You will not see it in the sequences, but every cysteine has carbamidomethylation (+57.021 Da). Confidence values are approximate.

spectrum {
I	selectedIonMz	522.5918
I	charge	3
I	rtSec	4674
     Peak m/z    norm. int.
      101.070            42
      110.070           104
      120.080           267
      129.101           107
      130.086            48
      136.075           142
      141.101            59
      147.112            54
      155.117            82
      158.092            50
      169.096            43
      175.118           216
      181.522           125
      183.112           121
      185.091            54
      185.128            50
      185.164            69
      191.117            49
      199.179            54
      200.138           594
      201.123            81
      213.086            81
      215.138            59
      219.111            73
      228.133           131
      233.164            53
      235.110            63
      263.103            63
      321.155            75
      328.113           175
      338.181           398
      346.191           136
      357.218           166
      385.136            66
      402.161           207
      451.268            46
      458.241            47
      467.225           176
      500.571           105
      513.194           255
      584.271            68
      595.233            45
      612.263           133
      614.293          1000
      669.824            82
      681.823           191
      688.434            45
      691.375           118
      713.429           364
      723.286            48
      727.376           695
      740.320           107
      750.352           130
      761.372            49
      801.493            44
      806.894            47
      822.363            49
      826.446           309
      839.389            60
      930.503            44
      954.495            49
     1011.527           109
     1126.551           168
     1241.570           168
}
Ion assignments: y(1) = 175.118; y(2) = 338.181; y(3) = 467.225; y(4) = 614.293; y(5) = 727.376; y(6) = 826.446; y(7) = 954.495; y(8) = 1011.527; y(9) = 1126.551; y(10) = 1241.570; y(11)²⁺ = 669.824; b(2) = 228.133; b(6) = 612.263; b(7) = 740.320; b(8) = 839.389; y(1)-NH3 = 158.092; y(2)-NH3 = 321.155; b(6)-NH3 = 595.233; b(7)-NH3 = 723.286; b(8)-NH3 = 822.363; a(2) = 200.138; a(6) = 584.271; internal PD-CO = 185.091; internal PD = 213.086; internal PDD = 328.113; internal PDDG = 385.136; internal PDDGQ = 513.194; imm(Q) = 101.070; imm(F) = 120.080; imm(Y) = 136.075
Proposed peptide: NLPDDGQVIFEYR
Est. probability: 0.99
Molecular formula: C70H104N18O23
Mass error: +0.9 ppm
Cleavages seen: 11 of 12
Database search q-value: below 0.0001
Protein match: Rhoptry neck protein RON8 (RON8, S8F1T4)
Position in protein: 1519-1531
Taxon: Toxoplasma gondii
Precursor neutral mass: 1564.754 Da

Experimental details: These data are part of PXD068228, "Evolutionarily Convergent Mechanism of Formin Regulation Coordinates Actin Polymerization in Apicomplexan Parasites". The origin of the sample is Toxoplasma gondii ME49. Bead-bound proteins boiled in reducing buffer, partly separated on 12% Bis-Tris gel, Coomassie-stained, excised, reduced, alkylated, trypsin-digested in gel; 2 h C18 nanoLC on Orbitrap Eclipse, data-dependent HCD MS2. Sample details: strain: ME49; extract: in-gel tryptic digest. The sample was digested using trypsin. The instrument was Orbitrap Eclipse.